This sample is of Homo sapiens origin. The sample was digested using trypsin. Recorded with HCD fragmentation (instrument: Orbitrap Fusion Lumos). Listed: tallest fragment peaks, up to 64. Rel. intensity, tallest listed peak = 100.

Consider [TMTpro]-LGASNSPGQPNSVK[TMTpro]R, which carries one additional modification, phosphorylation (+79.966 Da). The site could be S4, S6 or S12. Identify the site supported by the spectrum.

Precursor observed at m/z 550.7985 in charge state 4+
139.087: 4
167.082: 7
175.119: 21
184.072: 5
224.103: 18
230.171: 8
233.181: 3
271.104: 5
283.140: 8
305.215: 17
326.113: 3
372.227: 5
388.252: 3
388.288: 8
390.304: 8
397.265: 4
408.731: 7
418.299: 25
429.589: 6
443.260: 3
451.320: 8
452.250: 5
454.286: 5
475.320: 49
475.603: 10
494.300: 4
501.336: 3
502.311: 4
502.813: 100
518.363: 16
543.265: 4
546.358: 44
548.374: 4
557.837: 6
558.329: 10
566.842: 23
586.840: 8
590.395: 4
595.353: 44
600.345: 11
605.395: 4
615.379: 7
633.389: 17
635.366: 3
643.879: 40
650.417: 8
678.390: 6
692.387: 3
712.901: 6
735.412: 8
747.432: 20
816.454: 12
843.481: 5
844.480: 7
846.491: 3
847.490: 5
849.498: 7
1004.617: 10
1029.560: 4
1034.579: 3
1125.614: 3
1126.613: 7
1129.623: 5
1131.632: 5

Placement on S6 fits b4+ at 633.389 and b5+ at 747.432; placement on S4 does not. The site that agrees with y6++ at 502.813, y8++ at 595.353 and y9++ at 643.879 is S6 and not S12. Modification site S6, peptide [TMTpro]-LGASNS[Phospho]PGQPNSVK[TMTpro]R.

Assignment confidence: confident, 99%
Peak assignments: 175.119 (y1+), 283.140 (internal PGQ), 305.215 (whole tag), 390.304 (a1+), 397.265 (y4++), 418.299 (b1+), 429.589 (y9+++), 454.286 (y5++), 475.320 (b2+), 494.300 (y6-NH3++), 502.813 (y6++), 518.363 (a3+), 546.358 (b3+), 557.837 (y7-H2O++), 558.329 (y7-NH3++), 566.842 (y7++), 586.840 (y8-NH3++), 590.395 (y2-NH3+), 595.353 (y8++), 605.395 (a4+), 615.379 (b4-H2O+), 633.389 (b4+), 635.366 (y9-NH3++), 643.879 (y9++), 678.390 (y10-H3PO4++), 735.412 (y11-H3PO4++), 747.432 (b5+), 816.454 (b6-H3PO4+), 1004.617 (y6+)